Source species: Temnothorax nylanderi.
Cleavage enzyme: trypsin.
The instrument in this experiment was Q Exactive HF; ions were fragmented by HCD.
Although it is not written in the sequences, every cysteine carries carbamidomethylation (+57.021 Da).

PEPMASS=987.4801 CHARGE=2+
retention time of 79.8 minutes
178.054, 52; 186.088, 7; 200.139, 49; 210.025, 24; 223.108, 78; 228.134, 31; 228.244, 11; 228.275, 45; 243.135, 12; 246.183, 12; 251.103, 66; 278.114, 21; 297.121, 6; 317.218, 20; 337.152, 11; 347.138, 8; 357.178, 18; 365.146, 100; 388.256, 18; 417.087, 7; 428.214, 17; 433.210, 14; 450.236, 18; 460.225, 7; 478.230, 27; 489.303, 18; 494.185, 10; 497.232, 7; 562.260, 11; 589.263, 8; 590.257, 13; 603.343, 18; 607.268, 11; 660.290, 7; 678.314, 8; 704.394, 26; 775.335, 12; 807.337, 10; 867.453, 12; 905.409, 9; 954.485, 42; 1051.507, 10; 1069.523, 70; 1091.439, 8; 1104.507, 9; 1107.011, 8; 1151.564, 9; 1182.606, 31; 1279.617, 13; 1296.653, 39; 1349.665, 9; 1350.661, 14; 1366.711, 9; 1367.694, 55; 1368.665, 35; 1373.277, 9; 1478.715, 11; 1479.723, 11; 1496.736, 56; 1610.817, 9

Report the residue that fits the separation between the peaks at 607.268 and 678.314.
The gap amounts to 71.046; the matching residue is alanine (A) at residue mass 71.037.

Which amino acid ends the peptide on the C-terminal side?
K = lysine.

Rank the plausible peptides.
SYNIEANIDSYTNTAAVK
Chance of being right: 0.99

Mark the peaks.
[(246.183, "y2"), (317.218, "y3"), (388.256, "y4"), (489.303, "y5"), (603.343, "y6"), (704.394, "y7"), (867.453, "y8"), (954.485, "y9"), (1069.523, "y10"), (1182.606, "y11"), (1296.653, "y12"), (1367.694, "y13"), (1496.736, "y14"), (251.103, "b2"), (365.146, "b3"), (478.230, "b4"), (607.268, "b5"), (678.314, "b6"), (1051.507, "y10-H2O"), (1279.617, "y12-NH3"), (1349.665, "y13-H2O"), (1350.661, "y13-NH3"), (1478.715, "y14-H2O"), (1479.723, "y14-NH3"), (347.138, "b3-H2O"), (460.225, "b4-H2O"), (589.263, "b5-H2O"), (590.257, "b5-NH3"), (660.290, "b6-H2O"), (775.335, "b7-NH3"), (223.108, "a2"), (337.152, "a3"), (450.236, "a4"), (186.088, "int(AN)"), (200.139, "int(NI-CO)"), (228.134, "int(NI)"), (243.135, "int(IE)"), (278.114, "int(YN)"), (357.178, "int(NIE)"), (428.214, "int(NIEA)")]